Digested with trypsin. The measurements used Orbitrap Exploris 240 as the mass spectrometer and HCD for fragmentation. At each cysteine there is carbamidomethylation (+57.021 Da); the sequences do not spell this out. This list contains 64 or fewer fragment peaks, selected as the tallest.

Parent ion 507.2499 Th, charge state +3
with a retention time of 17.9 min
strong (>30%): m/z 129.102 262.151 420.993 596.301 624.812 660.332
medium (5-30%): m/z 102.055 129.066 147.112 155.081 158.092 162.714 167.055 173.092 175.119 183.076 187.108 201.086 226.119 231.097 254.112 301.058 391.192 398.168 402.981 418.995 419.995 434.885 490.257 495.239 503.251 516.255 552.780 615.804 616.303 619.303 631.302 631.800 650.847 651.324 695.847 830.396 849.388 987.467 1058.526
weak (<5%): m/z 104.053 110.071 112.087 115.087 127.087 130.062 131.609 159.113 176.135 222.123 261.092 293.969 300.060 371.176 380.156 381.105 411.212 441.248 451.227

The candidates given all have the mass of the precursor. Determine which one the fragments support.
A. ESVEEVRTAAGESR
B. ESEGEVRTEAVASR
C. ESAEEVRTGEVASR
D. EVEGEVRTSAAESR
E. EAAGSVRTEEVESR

Option: E; peptide: EAAGSVRTEEVESR. Match counts for b and y ions: 4 for A, 3 for B, 3 for C, 6 for D and 14 for E.

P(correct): 0.99
Ion assignments:
mz,ion
175.119,y1
262.151,y2
391.192,y3
490.257,y4
619.303,y5
849.388,y7
503.251,y8++
552.780,y9++
596.301,y10++
624.812,y11++
660.332,y12++
695.847,y13++
201.086,b2
451.227,b9++
158.092,y1-NH3
615.804,y11-H2O++
616.303,y11-NH3++
651.324,y12-H2O++
183.076,b2-H2O
254.112,b3-H2O
398.168,b5-H2O
102.055,a1
173.092,a2
129.066,int(AG)
159.113,int(SV-CO)
187.108,int(SV)
231.097,int(TE)
112.087,imm(R-NH3)